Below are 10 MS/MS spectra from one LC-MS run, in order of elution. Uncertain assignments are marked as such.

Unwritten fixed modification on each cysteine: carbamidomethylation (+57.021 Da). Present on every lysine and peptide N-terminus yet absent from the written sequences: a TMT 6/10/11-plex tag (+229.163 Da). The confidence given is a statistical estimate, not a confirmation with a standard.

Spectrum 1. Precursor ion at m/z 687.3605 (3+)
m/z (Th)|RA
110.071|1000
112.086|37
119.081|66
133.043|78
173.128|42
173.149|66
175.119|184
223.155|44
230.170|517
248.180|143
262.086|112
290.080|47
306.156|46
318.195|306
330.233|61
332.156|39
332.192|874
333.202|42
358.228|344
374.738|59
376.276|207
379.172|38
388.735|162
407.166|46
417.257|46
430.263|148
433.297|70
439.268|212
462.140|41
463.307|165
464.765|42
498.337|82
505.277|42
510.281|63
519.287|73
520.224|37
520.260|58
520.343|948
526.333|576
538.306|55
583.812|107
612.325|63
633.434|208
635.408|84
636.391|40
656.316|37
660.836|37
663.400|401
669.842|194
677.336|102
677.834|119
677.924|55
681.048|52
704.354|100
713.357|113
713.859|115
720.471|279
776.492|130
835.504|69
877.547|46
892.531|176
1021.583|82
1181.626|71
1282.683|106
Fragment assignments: 376.276 is y1, 463.307 is y2, 358.228 is b1, 332.192 is b4(2+), 388.735 is b5(2+), 330.233 is a1, 306.156 is PAH internal, 110.071 is imm H, 133.043 is imm C(cam), 230.170 is tag ion
Candidates:
#1 QPAHITCEGDSIGSK isolated at M+2 [0.35]

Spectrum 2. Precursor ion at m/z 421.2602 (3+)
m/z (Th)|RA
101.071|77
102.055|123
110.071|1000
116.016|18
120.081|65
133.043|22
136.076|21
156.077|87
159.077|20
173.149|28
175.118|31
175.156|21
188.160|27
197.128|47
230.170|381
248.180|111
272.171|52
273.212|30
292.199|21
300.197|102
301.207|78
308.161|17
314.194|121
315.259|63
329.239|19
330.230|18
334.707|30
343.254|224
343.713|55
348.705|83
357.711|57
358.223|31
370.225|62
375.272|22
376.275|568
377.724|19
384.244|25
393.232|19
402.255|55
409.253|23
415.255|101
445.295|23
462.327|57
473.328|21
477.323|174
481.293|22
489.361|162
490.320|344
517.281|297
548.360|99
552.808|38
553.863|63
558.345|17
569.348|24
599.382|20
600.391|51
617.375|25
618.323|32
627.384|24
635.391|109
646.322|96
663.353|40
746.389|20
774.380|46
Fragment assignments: 376.275 is y1, 477.323 is y2, 548.360 is y3, 635.391 is y4, 343.254 is b1, 490.320 is b2, 627.384 is b3, 314.194 is b3(2+), 357.711 is b4(2+), 393.232 is b5(2+), 617.375 is y4-H2O, 377.724 is y5-H2O(2+), 348.705 is b4-H2O(2+), 315.259 is a1, 462.327 is a2, 599.382 is a3, 415.255 is precursor-H2O(3+), 159.077 is SA internal, 110.071 is imm H, 120.081 is imm F, 230.170 is tag ion
Candidates:
#1 LFHSATK [0.98]
Modified residues: only the fixed ones
Bonds covered: 6 of 6
Termini: one end was not made by the enzyme

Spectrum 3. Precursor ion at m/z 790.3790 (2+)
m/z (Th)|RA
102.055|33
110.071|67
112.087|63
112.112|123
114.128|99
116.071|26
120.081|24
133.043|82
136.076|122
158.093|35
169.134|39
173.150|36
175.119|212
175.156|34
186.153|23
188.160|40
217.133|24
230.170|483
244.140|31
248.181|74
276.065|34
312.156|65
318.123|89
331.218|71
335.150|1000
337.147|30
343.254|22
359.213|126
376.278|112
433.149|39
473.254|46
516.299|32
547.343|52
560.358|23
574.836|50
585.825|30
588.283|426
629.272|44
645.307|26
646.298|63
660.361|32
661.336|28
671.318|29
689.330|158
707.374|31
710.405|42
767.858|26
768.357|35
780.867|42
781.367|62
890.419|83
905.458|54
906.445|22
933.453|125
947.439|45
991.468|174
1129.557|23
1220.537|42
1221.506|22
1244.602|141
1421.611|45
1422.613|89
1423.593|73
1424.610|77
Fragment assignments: 175.119 is y1, 335.150 is y2, 646.298 is y5, 890.419 is y7, 991.468 is y8, 1220.537 is y10, 359.213 is b1, 473.254 is b2, 588.283 is b3, 689.330 is b4, 933.453 is b6, 1244.602 is b9, 158.093 is y1-NH3, 318.123 is y2-NH3, 433.149 is y3-NH3, 629.272 is y5-NH3, 671.318 is b4-H2O, 331.218 is a1, 661.336 is a4, 905.458 is a6, 780.867 is precursor-H2O(2+), 781.367 is precursor-NH3(2+), 276.065 is DC internal, 312.156 is PVD internal, 102.055 is imm E, 112.087 is imm R-NH3, 120.081 is imm F, 133.043 is imm C(cam), 230.170 is tag ion
Candidates:
#1 ENDTPFPVDCR isolated at M+1 [0.99]
Modified residues: only the fixed ones
Bonds covered: 7 of 10

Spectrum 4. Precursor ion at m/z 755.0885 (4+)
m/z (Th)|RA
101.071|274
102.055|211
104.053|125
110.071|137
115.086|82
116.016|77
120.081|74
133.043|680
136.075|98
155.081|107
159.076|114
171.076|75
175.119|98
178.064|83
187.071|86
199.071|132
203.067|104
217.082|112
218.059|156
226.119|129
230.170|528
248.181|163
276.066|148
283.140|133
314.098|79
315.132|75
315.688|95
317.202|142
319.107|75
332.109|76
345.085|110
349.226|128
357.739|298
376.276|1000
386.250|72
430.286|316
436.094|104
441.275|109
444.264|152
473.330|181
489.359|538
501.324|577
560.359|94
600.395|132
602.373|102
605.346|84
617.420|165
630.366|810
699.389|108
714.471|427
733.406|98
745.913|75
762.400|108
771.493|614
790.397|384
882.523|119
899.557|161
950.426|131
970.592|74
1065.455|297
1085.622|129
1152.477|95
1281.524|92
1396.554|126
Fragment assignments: 376.276 is y1, 489.359 is y2, 617.420 is y3, 714.471 is y4, 357.739 is y4(2+), 771.493 is y5, 386.250 is y5(2+), 899.557 is y6, 970.592 is y7, 1085.622 is y8, 317.202 is b1, 430.286 is b2, 501.324 is b3, 630.366 is b4, 790.397 is b5, 950.426 is b6, 1065.455 is b7, 1152.477 is b8, 1281.524 is b9, 1396.554 is b10, 600.395 is y3-NH3, 349.226 is y4-NH3(2+), 882.523 is y6-NH3, 473.330 is a3, 602.373 is a4, 762.400 is a5, 155.081 is GP internal, 159.076 is TG internal, 187.071 is N(+0.98)A internal, 199.071 is SE-H2O internal, 203.067 is DS internal, 217.082 is SE internal, 218.059 is GC internal, 226.119 is PQ internal, 276.066 is CD internal, 283.140 is QGP internal, 314.098 is DSE-H2O internal, 315.132 is N(+0.98)AQ internal, 319.107 is TGC internal, 332.109 is DSE internal, 436.094 is CCD internal, 101.071 is imm Q, 102.055 is imm E, 104.053 is imm M, 133.043 is imm C(cam), 230.170 is tag ion
Candidates:
#1 SLAECCDSEDSTGCMN(+0.98)AQGPQLK [0.95]
Modified residues: deamidation on N16
Bonds covered: 18 of 22

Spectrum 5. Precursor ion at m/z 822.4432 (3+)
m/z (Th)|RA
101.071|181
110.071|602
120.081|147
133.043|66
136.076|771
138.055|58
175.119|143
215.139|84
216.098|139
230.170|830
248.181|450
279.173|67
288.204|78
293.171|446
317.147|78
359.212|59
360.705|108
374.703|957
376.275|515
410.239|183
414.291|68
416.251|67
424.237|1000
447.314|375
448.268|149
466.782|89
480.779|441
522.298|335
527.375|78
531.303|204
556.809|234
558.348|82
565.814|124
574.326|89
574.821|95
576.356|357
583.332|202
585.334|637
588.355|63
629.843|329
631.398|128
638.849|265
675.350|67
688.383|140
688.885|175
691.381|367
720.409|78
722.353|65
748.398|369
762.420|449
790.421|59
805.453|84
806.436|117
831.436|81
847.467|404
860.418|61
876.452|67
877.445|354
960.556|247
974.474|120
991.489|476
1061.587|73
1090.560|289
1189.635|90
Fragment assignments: 376.275 is y1, 447.314 is y2, 576.356 is y3, 691.381 is y4, 762.420 is y5, 877.445 is y6, 991.489 is y7, 1090.560 is y8, 1189.635 is y9, 585.334 is b3, 293.171 is b3(2+), 748.398 is b4, 374.703 is b4(2+), 847.467 is b5, 424.237 is b5(2+), 960.556 is b6, 480.779 is b6(2+), 531.303 is b7(2+), 574.821 is b8(2+), 638.849 is b9(2+), 688.383 is b10(2+), 558.348 is y3-H2O, 860.418 is y6-NH3, 522.298 is b7-H2O(2+), 565.814 is b8-H2O(2+), 629.843 is b9-H2O(2+), 215.139 is IT internal, 216.098 is SQ internal, 317.147 is TSQ internal, 101.071 is imm Q, 110.071 is imm H, 120.081 is imm F, 136.076 is imm Y, 230.170 is tag ion, 688.885 is b10(2+)+i
Candidates:
#1 FAHYVITSQVVNN(+0.98)ADEAK [0.95]
Modified residues: deamidation on N13
Bonds covered: 15 of 17

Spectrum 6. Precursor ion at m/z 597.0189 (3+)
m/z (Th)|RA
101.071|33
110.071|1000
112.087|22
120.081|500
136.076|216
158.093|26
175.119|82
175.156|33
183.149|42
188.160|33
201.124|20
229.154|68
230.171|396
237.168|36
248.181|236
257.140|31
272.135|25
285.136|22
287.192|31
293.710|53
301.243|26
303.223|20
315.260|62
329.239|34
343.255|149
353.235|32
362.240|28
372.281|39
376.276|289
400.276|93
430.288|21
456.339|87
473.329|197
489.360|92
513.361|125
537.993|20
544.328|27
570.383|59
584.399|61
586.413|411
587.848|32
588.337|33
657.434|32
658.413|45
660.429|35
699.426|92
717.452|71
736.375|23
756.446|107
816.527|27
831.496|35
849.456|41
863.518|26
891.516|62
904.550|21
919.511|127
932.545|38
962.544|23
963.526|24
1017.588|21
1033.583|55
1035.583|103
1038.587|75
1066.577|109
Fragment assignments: 376.276 is y1, 489.360 is y2, 586.413 is y3, 293.710 is y3(2+), 362.240 is y4(2+), 343.255 is b1, 456.339 is b2, 584.399 is b3, 699.426 is b4, 756.446 is b5, 919.511 is b6, 1066.577 is b7, 315.260 is a1, 891.516 is a6, 1038.587 is a7, 257.140 is FH-CO internal, 285.136 is FH internal, 101.071 is imm Q, 110.071 is imm H, 120.081 is imm F, 136.076 is imm Y, 230.171 is tag ion
Candidates:
#1 LIQN(+0.98)GYFHPIK [0.99]
Modified residues: deamidation on N4
Bonds covered: 10 of 10

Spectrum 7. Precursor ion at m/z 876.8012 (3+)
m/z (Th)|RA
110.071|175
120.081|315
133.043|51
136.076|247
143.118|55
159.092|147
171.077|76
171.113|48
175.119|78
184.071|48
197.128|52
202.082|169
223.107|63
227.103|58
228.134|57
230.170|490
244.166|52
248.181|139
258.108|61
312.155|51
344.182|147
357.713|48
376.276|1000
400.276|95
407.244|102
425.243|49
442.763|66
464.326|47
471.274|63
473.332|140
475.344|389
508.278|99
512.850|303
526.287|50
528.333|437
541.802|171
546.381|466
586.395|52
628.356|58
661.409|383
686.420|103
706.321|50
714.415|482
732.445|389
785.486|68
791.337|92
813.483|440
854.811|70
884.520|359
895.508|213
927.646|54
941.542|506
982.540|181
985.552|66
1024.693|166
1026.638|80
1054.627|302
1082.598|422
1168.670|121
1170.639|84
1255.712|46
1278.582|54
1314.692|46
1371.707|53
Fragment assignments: 376.276 is y1, 475.344 is y2, 546.381 is y3, 661.409 is y4, 732.445 is y5, 895.508 is y6, 982.540 is y7, 1371.707 is y12, 400.276 is b2, 528.333 is b3, 714.415 is b4, 813.483 is b5, 884.520 is b6, 941.542 is b7, 1054.627 is b8, 1168.670 is b9, 1255.712 is b10, 686.420 is a4, 785.486 is a5, 1026.638 is a8, 143.118 is VA-CO internal, 171.113 is VA internal, 184.071 is NS-H2O internal, 202.082 is NS internal, 228.134 is IN internal, 258.108 is ADA internal, 136.076 is imm Y, 159.092 is imm W, 230.170 is tag ion
Candidates:
#1 GLQWVAGINSGGSSTSYADAVK isolated at M+2 [0.99]
Modified residues: only the fixed ones
Bonds covered: 16 of 21

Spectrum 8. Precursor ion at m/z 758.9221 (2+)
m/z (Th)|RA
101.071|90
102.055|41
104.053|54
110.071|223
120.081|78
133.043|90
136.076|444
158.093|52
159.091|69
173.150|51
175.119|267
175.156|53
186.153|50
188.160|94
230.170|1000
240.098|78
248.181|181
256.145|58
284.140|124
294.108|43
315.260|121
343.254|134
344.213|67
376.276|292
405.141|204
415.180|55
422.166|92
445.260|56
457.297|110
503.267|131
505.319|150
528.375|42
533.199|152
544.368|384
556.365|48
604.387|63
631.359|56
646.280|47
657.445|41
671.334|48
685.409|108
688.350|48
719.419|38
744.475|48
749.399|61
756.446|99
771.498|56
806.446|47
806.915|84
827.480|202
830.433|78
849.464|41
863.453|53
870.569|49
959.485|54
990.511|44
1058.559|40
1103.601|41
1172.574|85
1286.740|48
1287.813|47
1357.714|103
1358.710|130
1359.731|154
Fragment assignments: 175.119 is y1, 830.433 is y7, 959.485 is y8, 343.254 is b1, 457.297 is b2, 556.365 is b3, 685.409 is b4, 756.446 is b5, 827.480 is b6, 158.093 is y1-NH3, 671.334 is y5-NH3, 315.260 is a1, 528.375 is a3, 415.180 is PWM internal, 102.055 is imm E, 104.053 is imm M, 159.091 is imm W, 230.170 is tag ion
Candidates:
#1 LNVEAAPWMVR isolated at M+2 [0.99]
Modified residues: only the fixed ones
Bonds covered: 7 of 10

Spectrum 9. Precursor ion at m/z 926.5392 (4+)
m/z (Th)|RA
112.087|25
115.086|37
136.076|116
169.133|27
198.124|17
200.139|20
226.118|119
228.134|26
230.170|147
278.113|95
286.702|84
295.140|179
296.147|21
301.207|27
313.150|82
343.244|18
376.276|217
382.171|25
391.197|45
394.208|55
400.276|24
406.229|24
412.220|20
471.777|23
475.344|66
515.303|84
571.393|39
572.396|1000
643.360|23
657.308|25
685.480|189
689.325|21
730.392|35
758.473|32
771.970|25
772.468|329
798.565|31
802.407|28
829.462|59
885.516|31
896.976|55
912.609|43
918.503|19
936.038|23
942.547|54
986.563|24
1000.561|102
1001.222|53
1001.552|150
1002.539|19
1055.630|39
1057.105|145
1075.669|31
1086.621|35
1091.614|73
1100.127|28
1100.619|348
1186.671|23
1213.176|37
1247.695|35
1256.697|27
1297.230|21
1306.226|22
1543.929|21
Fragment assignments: 376.276 is y1, 475.344 is y2, 572.396 is y3, 286.702 is y3(2+), 685.480 is y4, 343.244 is y4(2+), 798.565 is y5, 912.609 is y6, 1075.669 is y7, 301.207 is b1, 400.276 is b2, 515.303 is b3, 643.360 is b4, 730.392 is b5, 829.462 is b6, 942.547 is b7, 1055.630 is b8, 1186.671 is b9, 1543.929 is b10, 772.468 is b10(2+), 885.516 is b12(2+), 936.038 is b13(2+), 1000.561 is b14(2+), 1057.105 is b15(2+), 1100.619 is b16(2+), 1091.614 is b16-H2O(2+), 200.139 is NL-CO internal, 228.134 is NL internal, 278.113 is YN internal, 391.197 is YNL internal, 657.308 is PETELS internal, 136.076 is imm Y, 230.170 is tag ion
Candidates:
#1 AVDQSVLLMKPETELSP(+15.99)QSVYNLLPVK isolated at M+1 [0.90]
Modified residues: oxidation on P17
Bonds covered: 22 of 26

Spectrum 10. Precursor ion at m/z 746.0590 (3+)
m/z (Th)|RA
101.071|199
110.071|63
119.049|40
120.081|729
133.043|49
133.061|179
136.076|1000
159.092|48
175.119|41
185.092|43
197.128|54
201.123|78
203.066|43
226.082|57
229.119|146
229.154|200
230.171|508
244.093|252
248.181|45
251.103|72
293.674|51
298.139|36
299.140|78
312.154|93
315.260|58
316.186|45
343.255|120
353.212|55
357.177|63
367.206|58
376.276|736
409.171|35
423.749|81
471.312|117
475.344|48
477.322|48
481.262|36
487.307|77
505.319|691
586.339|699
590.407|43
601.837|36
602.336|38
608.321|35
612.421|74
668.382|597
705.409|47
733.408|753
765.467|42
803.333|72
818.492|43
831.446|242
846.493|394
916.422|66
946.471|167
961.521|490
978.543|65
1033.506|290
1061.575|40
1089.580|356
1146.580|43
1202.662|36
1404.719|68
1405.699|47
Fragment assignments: 376.276 is y1, 505.319 is y2, 668.382 is y3, 831.446 is y4, 946.471 is y5, 1033.506 is y6, 1146.580 is y7, 343.255 is b1, 471.312 is b2, 586.339 is b3, 733.408 is b4, 846.493 is b5, 961.521 is b6, 1089.580 is b7, 1202.662 is b8, 1404.719 is b10, 487.307 is y2-H2O, 315.260 is a1, 705.409 is a4, 818.492 is a5, 201.123 is LS internal, 203.066 is SD internal, 229.119 is LD internal, 244.093 is QD internal, 357.177 is LDQ internal, 101.071 is imm Q, 120.081 is imm F, 136.076 is imm Y, 230.171 is tag ion
Candidates:
#1 LQDFLDQLSDYYEK isolated at M+1 [0.99]
Modified residues: only the fixed ones
Bonds covered: 13 of 13

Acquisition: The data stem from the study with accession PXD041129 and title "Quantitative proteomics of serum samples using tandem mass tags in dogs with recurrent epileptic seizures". The sample derives from Canis lupus. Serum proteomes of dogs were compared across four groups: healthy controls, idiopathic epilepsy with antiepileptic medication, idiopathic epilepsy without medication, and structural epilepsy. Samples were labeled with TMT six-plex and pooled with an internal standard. For digestion, trypsin was used. Data were collected on Q Exactive.